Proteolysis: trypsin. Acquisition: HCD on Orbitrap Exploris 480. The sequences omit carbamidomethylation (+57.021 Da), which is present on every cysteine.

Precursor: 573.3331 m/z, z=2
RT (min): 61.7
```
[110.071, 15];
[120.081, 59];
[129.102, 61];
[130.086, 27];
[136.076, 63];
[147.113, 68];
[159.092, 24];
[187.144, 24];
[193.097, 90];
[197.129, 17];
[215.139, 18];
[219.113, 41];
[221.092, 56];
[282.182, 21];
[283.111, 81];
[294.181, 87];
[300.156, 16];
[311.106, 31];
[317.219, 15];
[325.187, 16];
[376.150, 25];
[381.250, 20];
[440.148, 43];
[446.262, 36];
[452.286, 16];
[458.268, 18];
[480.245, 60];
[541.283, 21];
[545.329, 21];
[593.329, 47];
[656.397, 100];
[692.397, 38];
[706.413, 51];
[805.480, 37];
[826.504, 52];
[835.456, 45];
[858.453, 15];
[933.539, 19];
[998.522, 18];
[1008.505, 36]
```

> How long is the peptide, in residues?
Its length is 11 residues.

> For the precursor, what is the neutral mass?
1144.652 Da. Working: subtract the proton mass 1.00728 from the m/z, then multiply by 2.

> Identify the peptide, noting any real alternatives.
GYVGLPLAVEK (confidence 99%)

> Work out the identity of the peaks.
y1 at 147.11, y4 at 446.26, y6 at 656.40, y8 at 826.50, b2 at 221.09, y1-H2O at 129.10, y1-NH3 at 130.09, a2 at 193.10, internal PLA at 282.18, internal AVE at 300.16, internal GLPL at 381.25, Imm-Y at 136.08